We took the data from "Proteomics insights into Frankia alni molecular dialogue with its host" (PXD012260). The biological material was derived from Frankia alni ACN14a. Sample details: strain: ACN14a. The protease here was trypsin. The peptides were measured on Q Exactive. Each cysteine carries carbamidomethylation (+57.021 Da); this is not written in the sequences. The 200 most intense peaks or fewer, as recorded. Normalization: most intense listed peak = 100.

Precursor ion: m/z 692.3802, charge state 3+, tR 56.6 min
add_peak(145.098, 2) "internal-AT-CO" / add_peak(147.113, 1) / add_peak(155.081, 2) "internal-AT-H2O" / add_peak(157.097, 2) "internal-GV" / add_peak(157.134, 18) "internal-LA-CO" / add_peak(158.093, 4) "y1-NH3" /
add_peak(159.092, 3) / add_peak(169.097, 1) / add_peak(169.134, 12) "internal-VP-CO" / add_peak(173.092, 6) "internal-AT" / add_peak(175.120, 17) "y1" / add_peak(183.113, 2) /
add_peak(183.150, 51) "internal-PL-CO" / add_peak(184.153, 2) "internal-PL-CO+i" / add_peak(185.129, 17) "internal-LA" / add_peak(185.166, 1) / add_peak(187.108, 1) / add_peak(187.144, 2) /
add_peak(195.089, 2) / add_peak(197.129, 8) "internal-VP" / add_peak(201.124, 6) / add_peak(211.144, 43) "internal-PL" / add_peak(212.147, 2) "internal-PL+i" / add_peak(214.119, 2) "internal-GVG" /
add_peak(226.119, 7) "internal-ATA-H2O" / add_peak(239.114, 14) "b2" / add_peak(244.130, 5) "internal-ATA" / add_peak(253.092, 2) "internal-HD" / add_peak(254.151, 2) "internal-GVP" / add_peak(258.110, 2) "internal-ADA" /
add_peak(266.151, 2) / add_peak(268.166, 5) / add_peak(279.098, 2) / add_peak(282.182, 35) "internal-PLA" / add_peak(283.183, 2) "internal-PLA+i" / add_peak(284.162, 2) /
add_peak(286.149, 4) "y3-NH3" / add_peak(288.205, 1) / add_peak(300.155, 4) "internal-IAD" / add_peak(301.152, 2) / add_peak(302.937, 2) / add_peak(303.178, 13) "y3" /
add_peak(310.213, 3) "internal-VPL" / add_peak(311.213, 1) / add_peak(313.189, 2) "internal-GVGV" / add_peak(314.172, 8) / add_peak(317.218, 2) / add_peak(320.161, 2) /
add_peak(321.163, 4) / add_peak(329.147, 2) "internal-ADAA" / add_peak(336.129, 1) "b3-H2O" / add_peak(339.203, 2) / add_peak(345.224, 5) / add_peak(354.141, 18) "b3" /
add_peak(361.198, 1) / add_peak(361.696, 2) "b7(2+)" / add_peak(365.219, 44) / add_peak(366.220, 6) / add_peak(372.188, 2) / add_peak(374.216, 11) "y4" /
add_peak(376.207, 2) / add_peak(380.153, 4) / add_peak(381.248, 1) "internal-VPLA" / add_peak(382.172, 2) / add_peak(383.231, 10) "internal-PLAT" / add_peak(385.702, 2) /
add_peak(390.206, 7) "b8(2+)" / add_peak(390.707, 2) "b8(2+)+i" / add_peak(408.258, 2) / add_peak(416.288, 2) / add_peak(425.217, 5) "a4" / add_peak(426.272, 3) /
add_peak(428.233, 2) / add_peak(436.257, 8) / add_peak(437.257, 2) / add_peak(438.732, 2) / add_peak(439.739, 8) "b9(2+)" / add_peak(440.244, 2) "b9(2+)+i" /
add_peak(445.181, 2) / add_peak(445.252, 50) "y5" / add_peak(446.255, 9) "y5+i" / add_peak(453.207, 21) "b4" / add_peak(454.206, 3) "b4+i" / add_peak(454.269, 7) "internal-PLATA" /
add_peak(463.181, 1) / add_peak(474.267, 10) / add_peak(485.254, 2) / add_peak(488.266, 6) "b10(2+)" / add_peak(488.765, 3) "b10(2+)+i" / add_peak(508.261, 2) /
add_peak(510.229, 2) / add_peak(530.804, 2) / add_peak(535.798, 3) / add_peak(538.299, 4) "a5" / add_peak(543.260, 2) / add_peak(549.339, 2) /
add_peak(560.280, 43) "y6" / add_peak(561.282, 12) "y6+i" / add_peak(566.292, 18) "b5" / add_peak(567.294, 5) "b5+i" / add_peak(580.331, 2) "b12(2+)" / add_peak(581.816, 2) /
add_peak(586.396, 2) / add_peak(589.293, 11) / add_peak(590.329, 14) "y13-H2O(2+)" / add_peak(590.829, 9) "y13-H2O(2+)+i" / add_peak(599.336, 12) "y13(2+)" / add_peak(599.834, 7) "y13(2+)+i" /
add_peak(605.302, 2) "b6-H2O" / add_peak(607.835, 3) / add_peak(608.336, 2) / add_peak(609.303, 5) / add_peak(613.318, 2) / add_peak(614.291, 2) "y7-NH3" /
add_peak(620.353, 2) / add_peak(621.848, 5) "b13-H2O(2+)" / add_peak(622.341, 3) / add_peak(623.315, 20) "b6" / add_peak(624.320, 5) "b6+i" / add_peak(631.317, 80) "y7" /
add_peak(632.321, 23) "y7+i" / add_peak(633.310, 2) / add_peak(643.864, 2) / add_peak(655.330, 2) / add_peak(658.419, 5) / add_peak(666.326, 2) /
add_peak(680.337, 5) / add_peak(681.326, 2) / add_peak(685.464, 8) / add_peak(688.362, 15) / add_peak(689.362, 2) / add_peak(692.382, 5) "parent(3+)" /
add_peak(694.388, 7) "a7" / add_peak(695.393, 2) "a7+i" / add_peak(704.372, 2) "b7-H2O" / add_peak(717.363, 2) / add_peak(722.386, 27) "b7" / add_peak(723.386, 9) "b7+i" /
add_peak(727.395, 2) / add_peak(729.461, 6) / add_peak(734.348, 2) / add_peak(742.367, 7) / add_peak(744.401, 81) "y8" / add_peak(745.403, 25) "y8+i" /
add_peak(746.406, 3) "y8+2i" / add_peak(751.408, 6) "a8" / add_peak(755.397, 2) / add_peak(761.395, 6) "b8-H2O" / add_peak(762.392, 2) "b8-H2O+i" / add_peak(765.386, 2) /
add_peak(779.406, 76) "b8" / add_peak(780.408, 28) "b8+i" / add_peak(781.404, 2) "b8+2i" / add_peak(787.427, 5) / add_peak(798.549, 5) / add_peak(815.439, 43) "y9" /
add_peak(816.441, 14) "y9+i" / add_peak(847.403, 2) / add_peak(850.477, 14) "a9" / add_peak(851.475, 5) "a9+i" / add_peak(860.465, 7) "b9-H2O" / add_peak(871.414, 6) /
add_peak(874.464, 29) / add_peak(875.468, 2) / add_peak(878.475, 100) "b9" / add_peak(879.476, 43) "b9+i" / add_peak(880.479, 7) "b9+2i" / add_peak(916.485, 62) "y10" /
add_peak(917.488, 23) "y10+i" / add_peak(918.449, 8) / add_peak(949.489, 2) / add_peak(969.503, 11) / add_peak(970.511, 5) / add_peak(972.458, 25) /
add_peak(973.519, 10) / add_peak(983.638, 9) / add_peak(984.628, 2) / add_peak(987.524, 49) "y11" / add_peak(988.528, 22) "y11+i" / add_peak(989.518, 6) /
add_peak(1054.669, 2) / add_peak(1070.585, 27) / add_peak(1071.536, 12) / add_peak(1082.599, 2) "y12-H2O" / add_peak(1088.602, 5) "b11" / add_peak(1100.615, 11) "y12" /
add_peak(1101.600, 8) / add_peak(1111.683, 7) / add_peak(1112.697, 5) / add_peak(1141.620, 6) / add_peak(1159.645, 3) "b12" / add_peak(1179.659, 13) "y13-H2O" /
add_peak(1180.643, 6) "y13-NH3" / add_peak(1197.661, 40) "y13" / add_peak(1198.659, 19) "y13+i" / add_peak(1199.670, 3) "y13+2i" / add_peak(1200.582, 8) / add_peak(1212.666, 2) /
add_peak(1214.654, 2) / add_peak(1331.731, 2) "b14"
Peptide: THDVLGVGVPLATAIADAAGAR [99%]
Mods: none | Molecular formula: C90H151N27O29 | Theoretical neutral mass: 2074.1171 Da | Mass error: +0.8 ppm | Species: Frankia alni | Neutral mass: 2074.119 Da | Order not fixed by the main ion series: T1-H2, G20-A21
Probable co-eluting peptide: YDTTLGTLAAPVSVVDEGIR [z=3] - b2 279.098, y2 288.205, y3 345.224, y4 474.267, y5 589.293, y6 688.362, y7 787.427, y8 874.464, y10 1070.585, y11 1141.620, y12 1212.666